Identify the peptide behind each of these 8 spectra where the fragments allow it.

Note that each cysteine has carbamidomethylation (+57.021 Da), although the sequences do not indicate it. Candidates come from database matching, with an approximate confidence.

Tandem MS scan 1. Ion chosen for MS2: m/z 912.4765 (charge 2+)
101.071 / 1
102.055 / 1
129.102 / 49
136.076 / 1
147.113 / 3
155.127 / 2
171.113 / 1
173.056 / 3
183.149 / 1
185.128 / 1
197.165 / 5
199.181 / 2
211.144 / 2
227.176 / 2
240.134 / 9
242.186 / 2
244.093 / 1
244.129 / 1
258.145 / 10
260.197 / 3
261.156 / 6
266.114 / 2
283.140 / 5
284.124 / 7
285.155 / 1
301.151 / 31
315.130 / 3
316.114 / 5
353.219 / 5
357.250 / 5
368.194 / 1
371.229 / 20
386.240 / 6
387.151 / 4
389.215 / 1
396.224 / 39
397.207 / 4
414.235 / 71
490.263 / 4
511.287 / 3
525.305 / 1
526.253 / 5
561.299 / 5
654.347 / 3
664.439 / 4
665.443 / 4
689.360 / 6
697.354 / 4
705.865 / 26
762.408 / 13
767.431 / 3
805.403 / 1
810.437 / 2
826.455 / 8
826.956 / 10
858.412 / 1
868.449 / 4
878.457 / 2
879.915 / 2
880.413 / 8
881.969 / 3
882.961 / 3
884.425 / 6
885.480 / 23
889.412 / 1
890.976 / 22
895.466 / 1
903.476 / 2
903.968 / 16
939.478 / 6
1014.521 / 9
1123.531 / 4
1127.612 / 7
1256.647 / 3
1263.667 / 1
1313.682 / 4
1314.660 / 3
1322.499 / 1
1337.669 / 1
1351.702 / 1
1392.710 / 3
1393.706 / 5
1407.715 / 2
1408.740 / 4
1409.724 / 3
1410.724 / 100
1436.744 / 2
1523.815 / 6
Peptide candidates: {"(carb)-EKLPGELEPVQATQNK": "very strong"}
Taxon: Homo sapiens
Identified fragments:
1410.724,y13
414.235,b3
129.102,y1-H2O
396.224,b3-H2O
301.151,b2
705.865,y13++
885.480,y8
903.968,prec-NH3++
762.408,y14++
826.956,y15++ iso1
1014.521,y9
826.455,y15++
284.124,b2-NH3
1127.612,y10
1523.815,y14
261.156,y2
939.478,b8
386.240,a3
689.360,y6
561.299,y5
1393.706,y13-NH3
526.253,internal-PGELE
283.140,b2-H2O
1313.682,y12
868.449,y8-NH3
697.354,b6
397.207,b3-NH3
490.263,y4
147.113,y1
1256.647,y11
1392.710,y13-H2O
173.056,b1
511.287,b4
242.186,internal-KL
810.437,b7
211.144,internal-LP
903.476,prec-H2O++
183.149,internal-LP-CO
102.055,E immonium
389.215,y3
244.129,y2-NH3
101.071,Q immonium
1263.667,b11

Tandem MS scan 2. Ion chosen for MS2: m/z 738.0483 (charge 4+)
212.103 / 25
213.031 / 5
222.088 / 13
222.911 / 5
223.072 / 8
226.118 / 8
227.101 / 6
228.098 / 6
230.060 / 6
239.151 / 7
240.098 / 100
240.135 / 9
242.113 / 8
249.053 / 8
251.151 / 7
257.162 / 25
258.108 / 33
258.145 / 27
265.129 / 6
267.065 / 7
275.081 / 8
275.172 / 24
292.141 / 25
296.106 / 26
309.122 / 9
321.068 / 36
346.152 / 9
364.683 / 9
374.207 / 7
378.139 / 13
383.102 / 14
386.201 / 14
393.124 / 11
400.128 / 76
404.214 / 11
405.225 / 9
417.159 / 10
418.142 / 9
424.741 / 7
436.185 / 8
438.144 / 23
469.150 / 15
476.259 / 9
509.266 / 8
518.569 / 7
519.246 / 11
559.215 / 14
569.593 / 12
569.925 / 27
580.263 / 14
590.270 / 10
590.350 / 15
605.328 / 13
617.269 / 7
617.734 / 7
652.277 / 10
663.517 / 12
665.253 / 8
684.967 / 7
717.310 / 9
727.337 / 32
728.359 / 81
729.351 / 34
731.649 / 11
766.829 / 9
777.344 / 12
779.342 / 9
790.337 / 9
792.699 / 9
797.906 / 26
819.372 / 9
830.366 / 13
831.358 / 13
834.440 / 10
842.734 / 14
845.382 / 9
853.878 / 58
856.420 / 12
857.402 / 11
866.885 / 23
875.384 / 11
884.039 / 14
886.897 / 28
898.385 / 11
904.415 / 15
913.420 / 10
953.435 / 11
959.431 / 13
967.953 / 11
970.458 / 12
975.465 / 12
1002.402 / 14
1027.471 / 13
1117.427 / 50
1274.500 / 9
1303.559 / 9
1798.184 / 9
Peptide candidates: {"EQCCYNCGKPGHLAR(cit)DCDHADEQK": "strong", "EQCCYN(deam)CGKPGHLARDCDHADEQK": "very weak"}
Taxon: Homo sapiens
Identified fragments for the first candidate:
240.098,b2-H2O
400.128,b3-H2O
1117.427,y9
258.108,b2
727.337,y6
258.145,y2-NH3
257.162,y2-H2O
292.141,internal-PGH
275.172,y2
438.144,internal-CYN
866.885,y15-NH3++
386.201,y3-H2O
1002.402,y8
559.215,y9++
959.431,y17-NH3++
967.953,y17++
875.384,y15++
519.246,y4
404.214,y3
590.270,y5
1274.500,y10
418.142,b3
476.259,internal-PGHLA
346.152,internal-CGK
405.225,internal-PGHL

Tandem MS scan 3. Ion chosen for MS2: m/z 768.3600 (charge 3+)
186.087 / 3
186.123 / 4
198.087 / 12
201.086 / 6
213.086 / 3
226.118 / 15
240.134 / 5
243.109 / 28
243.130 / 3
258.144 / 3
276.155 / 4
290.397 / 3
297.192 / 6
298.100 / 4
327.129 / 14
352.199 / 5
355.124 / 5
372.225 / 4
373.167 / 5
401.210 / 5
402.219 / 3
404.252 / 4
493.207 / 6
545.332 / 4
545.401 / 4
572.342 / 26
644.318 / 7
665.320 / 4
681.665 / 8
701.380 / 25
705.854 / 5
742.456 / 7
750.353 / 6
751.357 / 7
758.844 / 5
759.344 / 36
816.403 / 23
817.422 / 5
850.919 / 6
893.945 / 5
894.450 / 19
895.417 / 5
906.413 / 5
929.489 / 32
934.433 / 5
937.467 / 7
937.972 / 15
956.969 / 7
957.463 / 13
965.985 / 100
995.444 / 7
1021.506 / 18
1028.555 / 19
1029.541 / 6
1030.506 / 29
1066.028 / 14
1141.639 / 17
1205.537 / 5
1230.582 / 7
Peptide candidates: {"GNAEGSSDEEGKLVIDEPAKEK isolated at M+1": "moderate", "GN(deam)AEGSSDEEGKLVIDEPAKEK": "very weak"}
Taxon: Homo sapiens
Identified fragments for the first candidate:
965.985,y18++
929.489,y8
1030.506,y19++
243.109,b3
572.342,y5
701.380,y6
816.403,y7
894.450,y16++ iso1
1028.555,y9
1021.506,y19-H2O++
1141.639,y10
937.972,y17++ iso1
1066.028,y20++
957.463,y18-NH3++
937.467,y17++
956.969,y18-H2O++
297.192,internal-PAK
201.086,internal-AE
893.945,y16++
355.124,b4-NH3
404.252,y3
186.123,internal-GK
276.155,y2
186.087,internal-NA
258.144,y2-H2O

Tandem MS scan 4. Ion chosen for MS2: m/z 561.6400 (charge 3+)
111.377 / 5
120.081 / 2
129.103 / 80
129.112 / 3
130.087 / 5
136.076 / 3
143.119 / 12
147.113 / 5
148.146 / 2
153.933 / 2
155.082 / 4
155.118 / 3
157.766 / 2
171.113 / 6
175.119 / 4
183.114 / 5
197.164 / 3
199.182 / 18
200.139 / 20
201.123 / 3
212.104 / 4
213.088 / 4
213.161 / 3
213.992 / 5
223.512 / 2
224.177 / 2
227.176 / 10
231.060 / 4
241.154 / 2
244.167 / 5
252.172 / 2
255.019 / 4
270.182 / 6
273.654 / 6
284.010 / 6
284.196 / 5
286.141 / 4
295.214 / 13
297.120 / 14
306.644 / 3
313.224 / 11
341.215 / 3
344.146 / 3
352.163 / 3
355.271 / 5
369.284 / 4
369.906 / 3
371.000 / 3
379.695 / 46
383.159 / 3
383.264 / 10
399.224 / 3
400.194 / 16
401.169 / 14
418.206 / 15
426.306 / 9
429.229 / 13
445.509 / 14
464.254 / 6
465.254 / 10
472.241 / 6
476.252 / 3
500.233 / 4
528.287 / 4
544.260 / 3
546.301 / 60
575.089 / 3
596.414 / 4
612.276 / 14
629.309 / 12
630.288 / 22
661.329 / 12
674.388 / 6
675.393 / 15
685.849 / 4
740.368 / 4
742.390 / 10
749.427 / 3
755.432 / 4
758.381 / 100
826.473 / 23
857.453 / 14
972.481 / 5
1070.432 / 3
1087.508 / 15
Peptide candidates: {"AKLIGIDDVPDARGDK": "very strong"}
Taxon: Homo sapiens
Identified fragments:
758.381,y7
129.103,y1-H2O
546.301,y5
379.695,y7++
826.473,b8
200.139,b2
199.182,internal-LI-CO
400.194,internal-DARG
1087.508,y10
612.276,internal-PDARGD
401.169,internal-GIDD
857.453,y8
295.214,b3-H2O
429.229,y8++
143.119,internal-IG-CO
661.329,y6
629.309,y12++
313.224,b3
742.390,y14++
227.176,internal-LI
426.306,b4
273.654,y5++
171.113,internal-IG
147.113,y1
130.087,y1-NH3
972.481,y9
183.114,b2-NH3
355.271,internal-KLI
284.196,internal-LIG
740.368,y7-H2O
286.141,internal-GID
685.849,y13++
596.414,b6
213.088,internal-PD
528.287,y5-H2O
231.060,internal-DD
129.112,R immonium
399.224,internal-IGID
544.260,y10++
344.146,internal-IDD

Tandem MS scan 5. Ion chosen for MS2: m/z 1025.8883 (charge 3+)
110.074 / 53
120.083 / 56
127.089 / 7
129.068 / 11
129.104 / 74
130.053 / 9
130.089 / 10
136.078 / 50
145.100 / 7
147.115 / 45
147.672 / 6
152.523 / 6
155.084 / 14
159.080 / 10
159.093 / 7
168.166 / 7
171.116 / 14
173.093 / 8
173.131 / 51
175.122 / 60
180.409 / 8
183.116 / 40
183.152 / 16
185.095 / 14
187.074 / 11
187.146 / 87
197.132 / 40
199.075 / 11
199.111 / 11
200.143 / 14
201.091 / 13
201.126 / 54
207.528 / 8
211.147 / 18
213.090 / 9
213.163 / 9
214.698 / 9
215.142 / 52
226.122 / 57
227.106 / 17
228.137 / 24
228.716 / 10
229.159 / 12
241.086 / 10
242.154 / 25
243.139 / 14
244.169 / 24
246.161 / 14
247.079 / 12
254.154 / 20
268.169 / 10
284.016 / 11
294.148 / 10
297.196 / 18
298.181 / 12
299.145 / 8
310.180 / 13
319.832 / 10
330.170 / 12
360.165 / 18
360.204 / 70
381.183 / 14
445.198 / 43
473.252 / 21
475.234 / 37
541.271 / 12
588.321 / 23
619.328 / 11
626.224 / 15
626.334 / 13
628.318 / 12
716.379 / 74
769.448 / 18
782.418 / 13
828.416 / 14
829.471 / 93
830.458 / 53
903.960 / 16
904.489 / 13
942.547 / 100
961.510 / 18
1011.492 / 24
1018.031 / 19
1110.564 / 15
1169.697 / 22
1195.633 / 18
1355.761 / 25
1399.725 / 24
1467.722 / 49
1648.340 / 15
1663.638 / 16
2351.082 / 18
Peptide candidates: {"TIEDLRNK(ac)IIAATIENAQPILQIDNAR": "strong"}
Taxon: Homo sapiens
Identified fragments:
942.547,y8
829.471,y7
187.146,a2
716.379,y6
360.204,y3
175.122,y1
215.142,b2
197.132,b2-H2O
475.234,y4
588.321,y5
246.161,y2

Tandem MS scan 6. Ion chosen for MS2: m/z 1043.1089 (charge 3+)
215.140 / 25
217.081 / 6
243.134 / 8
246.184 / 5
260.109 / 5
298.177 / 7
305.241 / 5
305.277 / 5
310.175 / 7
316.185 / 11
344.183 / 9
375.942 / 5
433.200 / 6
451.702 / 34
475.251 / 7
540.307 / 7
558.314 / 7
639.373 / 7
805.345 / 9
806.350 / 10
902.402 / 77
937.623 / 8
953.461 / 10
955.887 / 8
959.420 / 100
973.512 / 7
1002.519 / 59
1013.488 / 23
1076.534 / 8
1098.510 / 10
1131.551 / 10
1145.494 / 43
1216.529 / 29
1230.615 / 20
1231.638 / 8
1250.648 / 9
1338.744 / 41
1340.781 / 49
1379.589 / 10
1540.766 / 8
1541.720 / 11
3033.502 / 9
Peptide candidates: {"GLTCESCHTTQSAQWYAWGPPNMQCR isolated at M+1": "weak"}
Identified fragments:
959.420,y8
902.402,y7
1145.494,y9
451.702,y7++
1216.529,y10
215.140,internal-LT
1379.589,y11
806.350,y6 iso1
805.345,y6
955.887,b16++
217.081,internal-ES

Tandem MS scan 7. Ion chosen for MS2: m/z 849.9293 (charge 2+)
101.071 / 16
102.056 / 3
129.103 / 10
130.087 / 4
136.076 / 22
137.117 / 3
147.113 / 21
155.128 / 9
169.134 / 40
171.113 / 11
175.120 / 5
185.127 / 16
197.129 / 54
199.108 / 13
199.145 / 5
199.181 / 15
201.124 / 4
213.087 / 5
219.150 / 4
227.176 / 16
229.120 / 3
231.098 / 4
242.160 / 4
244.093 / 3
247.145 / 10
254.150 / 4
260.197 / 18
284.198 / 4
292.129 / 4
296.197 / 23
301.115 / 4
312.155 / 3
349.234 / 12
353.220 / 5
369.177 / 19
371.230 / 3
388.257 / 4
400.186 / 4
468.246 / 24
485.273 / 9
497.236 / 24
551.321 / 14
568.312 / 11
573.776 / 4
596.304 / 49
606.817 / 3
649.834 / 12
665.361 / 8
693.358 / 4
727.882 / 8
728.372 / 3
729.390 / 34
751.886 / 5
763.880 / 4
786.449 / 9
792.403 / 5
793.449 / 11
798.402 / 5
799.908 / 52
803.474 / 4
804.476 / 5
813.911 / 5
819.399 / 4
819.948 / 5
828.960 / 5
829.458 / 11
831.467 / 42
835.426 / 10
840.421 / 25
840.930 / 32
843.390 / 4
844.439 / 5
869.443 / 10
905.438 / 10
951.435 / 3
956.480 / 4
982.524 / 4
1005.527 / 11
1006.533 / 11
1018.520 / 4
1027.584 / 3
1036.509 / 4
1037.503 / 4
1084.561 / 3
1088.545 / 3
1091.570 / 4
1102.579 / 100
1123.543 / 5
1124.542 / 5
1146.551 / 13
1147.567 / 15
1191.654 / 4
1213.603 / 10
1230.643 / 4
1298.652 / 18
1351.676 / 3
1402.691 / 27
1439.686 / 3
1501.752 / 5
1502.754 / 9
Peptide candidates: {"VPVGDQPPDIEYQIK isolated at M+1": "strong"}
Taxon: Homo sapiens
Identified fragments:
1102.579,y9
197.129,b2
799.908,y14++
596.304,b6
169.134,a2
840.930,prec-NH3++
1402.691,y12
468.246,b5
497.236,internal-PVGDQ
296.197,b3
136.076,Y immonium
147.113,y1
369.177,internal-PVGD
260.197,y2
101.071,Q immonium
1147.567,b11
551.321,y4
1006.533,y8 iso1
1005.527,y8
568.312,a6
793.449,y6
129.103,y1-H2O
905.438,b9
1213.603,y10-NH3
1502.754,y13 iso1
665.361,a7
353.220,b4
1501.752,y13
213.087,internal-PD
1018.520,b10
292.129,internal-YQ
254.150,internal-PVG
201.124,internal-DI-CO
400.186,internal-VGDQ
388.257,y3
130.087,y1-NH3
301.115,internal-GDQ
1230.643,y10
693.358,b7
1084.561,y9-H2O
371.230,y3-NH3
102.056,E immonium
244.093,internal-DQ
229.120,internal-DI
606.817,y10-H2O++

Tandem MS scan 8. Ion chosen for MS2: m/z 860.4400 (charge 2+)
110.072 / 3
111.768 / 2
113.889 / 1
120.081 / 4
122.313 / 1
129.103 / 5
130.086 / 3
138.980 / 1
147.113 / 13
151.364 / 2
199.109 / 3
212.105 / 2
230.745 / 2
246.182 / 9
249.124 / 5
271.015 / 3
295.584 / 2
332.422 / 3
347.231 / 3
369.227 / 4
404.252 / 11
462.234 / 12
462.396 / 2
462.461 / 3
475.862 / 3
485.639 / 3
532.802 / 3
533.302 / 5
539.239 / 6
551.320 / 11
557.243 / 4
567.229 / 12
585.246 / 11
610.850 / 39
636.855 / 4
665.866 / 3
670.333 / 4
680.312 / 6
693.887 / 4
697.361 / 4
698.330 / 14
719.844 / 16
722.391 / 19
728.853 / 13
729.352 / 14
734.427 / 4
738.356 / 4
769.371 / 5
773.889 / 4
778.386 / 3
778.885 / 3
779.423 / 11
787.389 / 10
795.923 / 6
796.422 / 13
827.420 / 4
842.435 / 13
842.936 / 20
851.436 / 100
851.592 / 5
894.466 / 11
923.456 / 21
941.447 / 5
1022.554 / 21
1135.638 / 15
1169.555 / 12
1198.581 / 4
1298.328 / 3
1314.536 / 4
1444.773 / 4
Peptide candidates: {"EFGGGHIKDEVFGTVK": "strong"}
Identified fragments:
851.436,prec-H2O++
1022.554,y9
722.391,y14++
1135.638,y10
729.352,b14-NH3++
698.330,b7
147.113,y1
728.853,b14-H2O++
1169.555,b11
567.229,b6-H2O
404.252,y4
551.320,y5
779.423,y7
585.246,b6
894.466,y8
787.389,b15++
246.182,y2
680.312,b7-H2O
795.923,y15++
129.103,y1-H2O
941.447,b9
249.124,a2
533.302,y5-H2O
636.855,y11++
120.081,F immonium
670.333,a7
778.885,b15-NH3++
778.386,b15-H2O++
110.072,H immonium
130.086,y1-NH3
347.231,y3

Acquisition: Organism(s): Homo sapiens. Enzymatic digestion was performed using trypsin. Peptides were fragmented with HCD.